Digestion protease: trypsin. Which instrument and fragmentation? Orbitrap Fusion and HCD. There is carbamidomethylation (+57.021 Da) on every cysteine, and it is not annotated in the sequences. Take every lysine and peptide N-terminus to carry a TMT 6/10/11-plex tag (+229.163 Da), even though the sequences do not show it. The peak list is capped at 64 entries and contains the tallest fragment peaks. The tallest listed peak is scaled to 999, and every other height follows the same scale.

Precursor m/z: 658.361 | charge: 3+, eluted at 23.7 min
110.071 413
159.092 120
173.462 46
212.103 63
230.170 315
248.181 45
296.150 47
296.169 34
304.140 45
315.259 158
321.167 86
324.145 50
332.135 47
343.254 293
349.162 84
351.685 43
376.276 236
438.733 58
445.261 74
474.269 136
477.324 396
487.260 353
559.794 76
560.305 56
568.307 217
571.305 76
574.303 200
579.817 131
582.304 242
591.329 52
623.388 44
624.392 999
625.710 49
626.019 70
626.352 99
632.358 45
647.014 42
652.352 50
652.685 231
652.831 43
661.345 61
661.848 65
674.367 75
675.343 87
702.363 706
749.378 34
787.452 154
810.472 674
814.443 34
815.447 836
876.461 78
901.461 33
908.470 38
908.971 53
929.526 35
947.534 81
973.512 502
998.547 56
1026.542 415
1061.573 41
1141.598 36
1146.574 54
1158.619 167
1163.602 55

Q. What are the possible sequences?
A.
1. SQEQIPNHWFTK (99%)

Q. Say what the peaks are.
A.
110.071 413 immonium H
159.092 120 immonium W
173.462 46 ?
212.103 63 int(PN)
230.170 315 intact tag
248.181 45 ?
296.150 47 int(HW-CO)
296.169 34 ?
304.140 45 ?
315.259 158 ?
321.167 86 ?
324.145 50 int(HW)
332.135 47 ?
343.254 293 ?
349.162 84 int(PNH)
351.685 43 ?
376.276 236 y1
438.733 58 ?
445.261 74 b2
474.269 136 y5^2
477.324 396 y2
487.260 353 ?
559.794 76 ?
560.305 56 ?
568.307 217 ?
571.305 76 y7-NH3^2
574.303 200 b3
579.817 131 y7^2
582.304 242 b8^2
591.329 52 ?
623.388 44 ?
624.392 999 y3
625.710 49 ?
626.019 70 ?
626.352 99 ?
632.358 45 ?
647.014 42 ?
652.352 50 p-H2O^3
652.685 231 p-NH3^3
652.831 43 ?
661.345 61 ?
661.848 65 ?
674.367 75 a4
675.343 87 b9^2
702.363 706 b4
749.378 34 ?
787.452 154 a5
810.472 674 y4
814.443 34 ?
815.447 836 b5
876.461 78 ?
901.461 33 ?
908.470 38 ?
908.971 53 ?
929.526 35 y5-H2O
947.534 81 y5
973.512 502 ?
998.547 56 a7
1026.542 415 b7
1061.573 41 y6
1141.598 36 y7-NH3
1146.574 54 b8-NH3
1158.619 167 y7
1163.602 55 b8

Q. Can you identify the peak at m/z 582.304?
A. m/z 582.304 = b8^2; the first 8 residues (SQEQIPNH), charge 2+.

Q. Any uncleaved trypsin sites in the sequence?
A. None present.